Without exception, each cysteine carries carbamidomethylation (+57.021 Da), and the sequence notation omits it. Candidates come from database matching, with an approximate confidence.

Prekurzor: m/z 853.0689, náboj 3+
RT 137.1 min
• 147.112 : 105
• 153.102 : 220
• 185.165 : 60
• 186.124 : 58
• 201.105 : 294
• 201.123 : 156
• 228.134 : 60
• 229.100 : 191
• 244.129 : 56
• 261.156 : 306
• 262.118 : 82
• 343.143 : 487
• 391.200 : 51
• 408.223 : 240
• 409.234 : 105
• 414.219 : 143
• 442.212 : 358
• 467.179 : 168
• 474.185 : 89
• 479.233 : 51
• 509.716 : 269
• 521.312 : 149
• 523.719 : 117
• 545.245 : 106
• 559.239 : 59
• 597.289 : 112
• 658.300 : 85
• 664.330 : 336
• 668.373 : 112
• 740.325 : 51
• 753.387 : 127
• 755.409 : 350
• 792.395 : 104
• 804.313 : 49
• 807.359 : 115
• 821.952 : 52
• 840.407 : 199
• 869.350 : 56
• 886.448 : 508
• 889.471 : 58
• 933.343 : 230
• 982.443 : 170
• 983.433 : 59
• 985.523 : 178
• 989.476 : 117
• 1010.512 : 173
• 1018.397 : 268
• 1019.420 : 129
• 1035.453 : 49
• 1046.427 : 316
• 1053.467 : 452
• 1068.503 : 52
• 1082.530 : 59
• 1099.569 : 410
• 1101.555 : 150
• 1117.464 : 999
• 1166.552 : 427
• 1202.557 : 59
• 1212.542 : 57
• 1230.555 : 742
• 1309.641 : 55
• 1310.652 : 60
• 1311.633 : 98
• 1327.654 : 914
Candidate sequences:
1. VTM[+15.9949]GM[+15.9949]HDELAIPMNVMSFLFNK (near certain, 99%)
Modifications: oxidation on M3 and oxidation on M5; Calculated monoisotopic mass: 2556.1885 Da; Mass error: -1.4 ppm
Peak assignments: y_1 +K 147.112 | y_2 +N 261.156 | y_3 +F 408.223 | y_4 +L 521.312 | y_5 +F 668.373 | y_6 +S 755.409 | y_7 +M 886.448 | y_8 +V 985.523 | y_9 +N 1099.569 | y_11 +PM 1327.654 | y_11^2+ 664.330 | b_2 +VT 201.123 | b_7 804.313 | b_8 +E 933.343 | b_8^2+ 467.179 | b_9 +L 1046.427 | b_9^2+ 523.719 | b_10 +A 1117.464 | b_10^2+ 559.239 | b_11 +I 1230.555 | y_2-17 244.129 | y_3-17 391.200 | y_9-17 1082.530 | y_11-18 1309.641 | y_11-17 1310.652 | y_18-17^2+ 1068.503 | b_8-64 869.350 | b_10-64 1053.467 | b_11-64 1166.552 | b_11-18 1212.542 | a_11 1202.557 | internal PM-28 201.105 | internal PM 229.100 | internal FN 262.118 | internal PMN 343.143 | internal PMNV 442.212 | internal MSFL 479.233

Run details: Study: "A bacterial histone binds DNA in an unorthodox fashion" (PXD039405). Conditions of this sample: organism: Bdellovibrio bacteriovorus; material: cells; extract: whole cell extract; method: Q Exactive, HCD, 120 min gradient. Cleaved with trypsin. Fragmentation type: HCD.